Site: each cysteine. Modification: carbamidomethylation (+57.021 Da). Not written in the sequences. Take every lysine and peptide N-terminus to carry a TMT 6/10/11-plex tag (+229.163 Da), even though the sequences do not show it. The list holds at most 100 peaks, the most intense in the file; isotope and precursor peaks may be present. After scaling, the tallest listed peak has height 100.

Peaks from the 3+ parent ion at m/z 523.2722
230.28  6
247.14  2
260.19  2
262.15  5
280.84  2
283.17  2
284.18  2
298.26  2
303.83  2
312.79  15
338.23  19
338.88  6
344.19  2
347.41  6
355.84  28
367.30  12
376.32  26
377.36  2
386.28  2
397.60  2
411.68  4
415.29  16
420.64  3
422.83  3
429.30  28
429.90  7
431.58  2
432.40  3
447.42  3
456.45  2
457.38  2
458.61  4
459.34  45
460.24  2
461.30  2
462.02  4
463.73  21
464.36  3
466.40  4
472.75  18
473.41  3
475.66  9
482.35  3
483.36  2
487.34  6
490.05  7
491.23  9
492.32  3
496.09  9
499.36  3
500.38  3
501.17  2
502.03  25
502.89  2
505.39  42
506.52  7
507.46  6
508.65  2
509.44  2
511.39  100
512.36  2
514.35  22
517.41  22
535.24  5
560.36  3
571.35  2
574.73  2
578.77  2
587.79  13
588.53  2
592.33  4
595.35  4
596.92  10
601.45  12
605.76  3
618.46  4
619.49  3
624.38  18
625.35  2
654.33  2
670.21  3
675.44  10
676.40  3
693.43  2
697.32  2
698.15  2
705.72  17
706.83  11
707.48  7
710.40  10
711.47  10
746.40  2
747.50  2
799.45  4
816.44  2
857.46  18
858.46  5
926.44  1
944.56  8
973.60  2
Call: HPMDFSTM(+15.99)K
Confidence: firm
Mods: oxidation on M8 | Molecular formula: C63[13C]8H112N14[15N]2O19S2 | Calculated mass: 1566.7940 Da | Share of listed intensity explained: 44% | Bonds covered: 7 of 8 | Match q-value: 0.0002 | Protein match: Bromodomain-containing protein 7 (BRD7, Q9NPI1) | Residues: 174-182 | Residues the ladder does not order: T7-M8
Ion assignments: 505.39 -> y2-18, 429.30 -> b5(2+), 355.84 -> b4(2+), 376.32 -> y1, 514.35 -> b7-18(2+), 517.41 -> prec-18(3+), 463.73 -> b6-18(2+), 472.75 -> b6(2+), 624.38 -> y3, 857.46 -> b5, 312.79 -> y3(2+), 587.79 -> b8-18(2+), 367.30 -> b1, 601.45 -> y8(2+), 711.47 -> y4, 710.40 -> b4, 596.92 -> b8(2+), 944.56 -> b6, 506.52 -> y2-18 M+1, 487.34 -> y6(2+), 595.35 -> b3, 464.36 -> b2, 377.36 -> y1 M+1, 625.35 -> y3 M+1

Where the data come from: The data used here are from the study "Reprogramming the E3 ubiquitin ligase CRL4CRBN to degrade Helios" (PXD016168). The sample derives from Homo sapiens. Recorded for this sample: run type: fraction series; strain: Jurkat; material: cells; health: T-cell acute lymphoblastic leukemia cell line; time: 4 hours; tmt channels: vehicle (DMSO) x3, ALV1 1 µM, ALV2 1 µM; fraction: 23. Peptides were produced with trypsin as the protease. Instrument: Orbitrap Fusion Lumos; fragmentation: CID. The fragment scans are low resolution (about ±0.5 m/z).